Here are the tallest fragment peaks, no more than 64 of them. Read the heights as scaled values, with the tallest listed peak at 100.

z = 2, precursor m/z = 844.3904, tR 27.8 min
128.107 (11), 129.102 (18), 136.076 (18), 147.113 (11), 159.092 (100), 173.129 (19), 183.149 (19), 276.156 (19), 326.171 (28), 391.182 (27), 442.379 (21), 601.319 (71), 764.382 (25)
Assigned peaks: 147.113 y1, 276.156 y2, 391.182 y3, 601.319 y5, 764.382 y6, 129.102 y1-H2O, 173.129 a2, 326.171 PID internal, 136.076 imm Y, 159.092 imm W
Peptide matches:
- VTWDGMAYYPIDEK | fairly confident, 90%
Mass error: +3.7 ppm | Backbone bonds with an ion: 5 of 13 | Neutral mass: 1686.766 Da

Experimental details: Protein cleavage by trypsin. Data acquired on Q Exactive.